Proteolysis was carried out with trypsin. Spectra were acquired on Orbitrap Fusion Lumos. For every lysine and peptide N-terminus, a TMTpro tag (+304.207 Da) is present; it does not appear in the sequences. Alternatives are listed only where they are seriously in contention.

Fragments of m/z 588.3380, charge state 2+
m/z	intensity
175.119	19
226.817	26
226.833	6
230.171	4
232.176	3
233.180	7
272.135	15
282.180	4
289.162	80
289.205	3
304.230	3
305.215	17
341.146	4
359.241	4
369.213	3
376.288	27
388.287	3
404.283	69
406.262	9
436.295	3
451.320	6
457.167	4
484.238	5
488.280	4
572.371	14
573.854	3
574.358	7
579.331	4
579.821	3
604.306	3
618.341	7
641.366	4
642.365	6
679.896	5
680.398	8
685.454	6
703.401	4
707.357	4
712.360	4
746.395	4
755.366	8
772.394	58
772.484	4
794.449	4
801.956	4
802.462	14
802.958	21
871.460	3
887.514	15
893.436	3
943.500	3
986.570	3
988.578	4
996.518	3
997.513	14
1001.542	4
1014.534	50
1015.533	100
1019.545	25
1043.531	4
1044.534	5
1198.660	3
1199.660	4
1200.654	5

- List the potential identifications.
  VPALSDNR (secure, 99%)

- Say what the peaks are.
  - y1, 175.119
- y2-NH3, 272.135
- int PAL, 282.180
- y2, 289.162
- whole tag, 305.215
- int PALS, 369.213
- a1, 376.288
- b1, 404.283
- int PALSD, 484.238
- b3, 572.371
- precursor-H2O^2+, 579.331
- precursor-NH3^2+, 579.821
- y5, 604.306
- b4, 685.454
- y7-NH3, 755.366
- y7, 772.394
- b5, 772.484
- b6, 887.514
Probable second peptide in the scan: TPDQVKEIAR [z=3] - y3 359.241, y4 488.280, b3 618.341, b4 746.395